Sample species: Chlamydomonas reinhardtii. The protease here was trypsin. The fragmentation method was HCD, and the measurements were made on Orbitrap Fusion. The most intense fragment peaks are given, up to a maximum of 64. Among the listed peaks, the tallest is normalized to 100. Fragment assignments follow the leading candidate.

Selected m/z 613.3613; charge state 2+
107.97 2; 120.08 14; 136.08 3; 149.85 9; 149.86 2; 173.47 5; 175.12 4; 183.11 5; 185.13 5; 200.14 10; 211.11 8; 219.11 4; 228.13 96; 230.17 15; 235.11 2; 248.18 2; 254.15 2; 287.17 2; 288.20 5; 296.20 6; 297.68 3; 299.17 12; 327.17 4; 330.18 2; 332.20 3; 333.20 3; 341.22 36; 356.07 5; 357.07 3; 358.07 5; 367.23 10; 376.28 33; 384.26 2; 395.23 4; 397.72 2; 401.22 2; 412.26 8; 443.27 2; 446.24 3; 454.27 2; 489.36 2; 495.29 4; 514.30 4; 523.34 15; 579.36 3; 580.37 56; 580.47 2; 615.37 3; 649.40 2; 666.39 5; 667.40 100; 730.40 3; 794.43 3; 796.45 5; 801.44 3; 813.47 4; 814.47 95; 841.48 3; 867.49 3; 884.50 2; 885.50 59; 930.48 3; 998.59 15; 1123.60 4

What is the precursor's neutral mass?
1224.708 Da, calculated as (m/z − 1.00728) × 2.

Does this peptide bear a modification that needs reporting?
Yes, this peptide carries a TMT 6/10/11-plex tag on K9.

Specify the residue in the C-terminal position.
K = lysine.

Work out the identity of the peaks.
376.28 -> y1, 523.34 -> y2, 580.37 -> y3, 667.40 -> y4, 814.47 -> y5, 885.50 -> y6, 998.59 -> y7, 228.13 -> b2, 341.22 -> b3, 412.26 -> b4, 796.45 -> y5-H2O, 867.49 -> y6-H2O, 211.11 -> b2-NH3, 395.23 -> b4-NH3, 200.14 -> a2, 384.26 -> a4, 185.13 -> LA internal, 219.11 -> AF internal, 235.11 -> FS internal, 299.17 -> NLA internal, 332.20 -> LAF internal, 446.24 -> NLAF internal, 120.08 -> F immonium, 230.17 -> tag ion

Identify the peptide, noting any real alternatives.
LNLAFSGFK[+229.1629]
ID confidence: 99%
Could also be: none

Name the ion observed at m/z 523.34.
It is y2 at m/z 523.34: the last 2 residues (FK), charge 1+.

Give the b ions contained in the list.
b2, b3 and b4.